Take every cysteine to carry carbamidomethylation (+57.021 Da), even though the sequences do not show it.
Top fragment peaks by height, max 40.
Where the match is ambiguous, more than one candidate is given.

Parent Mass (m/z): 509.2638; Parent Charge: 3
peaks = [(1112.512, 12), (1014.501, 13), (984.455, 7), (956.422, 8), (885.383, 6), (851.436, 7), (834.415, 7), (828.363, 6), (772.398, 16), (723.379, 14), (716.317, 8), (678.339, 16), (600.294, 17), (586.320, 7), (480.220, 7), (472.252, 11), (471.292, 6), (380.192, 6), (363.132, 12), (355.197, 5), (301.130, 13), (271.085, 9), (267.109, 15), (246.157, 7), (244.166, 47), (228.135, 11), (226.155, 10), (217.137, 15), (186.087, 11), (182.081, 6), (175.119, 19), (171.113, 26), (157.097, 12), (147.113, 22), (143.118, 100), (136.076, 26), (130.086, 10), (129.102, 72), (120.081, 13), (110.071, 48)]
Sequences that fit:
1. AVGVGQYQHDVQPK (confidence 99%)
Mods: none; Formula: C67H104N20O21; Calculated mass: 1524.7685 Da; Explained intensity: 72%; Bonds covered: 10 of 13; Precursor neutral mass: 1524.770 Da; Order not shown by the fragments: A1-V2, G5-Q6, V11-Q12
Peaks accounted for:
* 110.071 = immonium H
* 129.102 = y1-H2O
* 130.086 = y1-NH3
* 136.076 = immonium Y
* 143.118 = a2
* 147.113 = y1
* 157.097 = internal VG
* 171.113 = b2
* 186.087 = internal GQ
* 226.155 = y2-H2O
* 228.135 = b3
* 244.166 = y2
* 355.197 = y3-NH3
* 471.292 = y4
* 480.220 = internal QHDV
* 586.320 = y5
* 600.294 = y10 2+
* 678.339 = y12 2+
* 723.379 = y6
* 834.415 = y7-NH3
* 851.436 = y7
* 1014.501 = y8

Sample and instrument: Digestion enzyme: trypsin. Acquisition details: instrument Orbitrap Exploris 480, fragmentation HCD.